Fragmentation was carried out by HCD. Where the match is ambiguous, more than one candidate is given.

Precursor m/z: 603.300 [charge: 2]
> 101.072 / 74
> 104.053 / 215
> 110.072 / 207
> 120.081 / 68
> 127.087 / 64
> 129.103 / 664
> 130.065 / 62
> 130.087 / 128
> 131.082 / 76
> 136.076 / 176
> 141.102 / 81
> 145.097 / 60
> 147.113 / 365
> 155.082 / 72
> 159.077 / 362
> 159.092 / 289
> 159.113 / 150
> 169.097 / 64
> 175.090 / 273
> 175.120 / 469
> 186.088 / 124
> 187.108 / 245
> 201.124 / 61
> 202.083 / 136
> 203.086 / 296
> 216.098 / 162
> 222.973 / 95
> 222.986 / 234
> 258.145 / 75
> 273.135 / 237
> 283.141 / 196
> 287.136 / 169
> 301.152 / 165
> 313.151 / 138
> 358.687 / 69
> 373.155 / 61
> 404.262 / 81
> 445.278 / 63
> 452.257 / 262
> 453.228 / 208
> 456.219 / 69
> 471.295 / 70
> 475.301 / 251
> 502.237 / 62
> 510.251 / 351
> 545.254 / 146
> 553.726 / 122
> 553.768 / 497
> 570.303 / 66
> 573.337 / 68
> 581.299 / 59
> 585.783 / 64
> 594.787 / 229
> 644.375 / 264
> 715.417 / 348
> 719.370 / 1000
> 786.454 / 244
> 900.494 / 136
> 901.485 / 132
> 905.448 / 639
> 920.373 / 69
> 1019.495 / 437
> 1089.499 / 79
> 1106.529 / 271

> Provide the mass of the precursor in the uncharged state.
The m/z less the proton mass (1.00728), all multiplied by 2, is 1204.585 Da.

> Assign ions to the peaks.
{"175.120": "y1", "404.262": "y3", "475.301": "y4", "719.370": "y6", "905.448": "y7", "453.228": "y7++", "1019.495": "y8", "510.251": "y8++", "1106.529": "y9", "553.768": "y9++", "187.108": "b2", "301.152": "b3", "1089.499": "y9-NH3", "545.254": "y9-NH3++", "169.097": "b2-H2O", "283.141": "b3-H2O", "159.113": "a2", "594.787": "prec-NH3++", "202.083": "internal SN", "159.092": "imm. W"}

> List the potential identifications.
VSNWDEATKR (99%)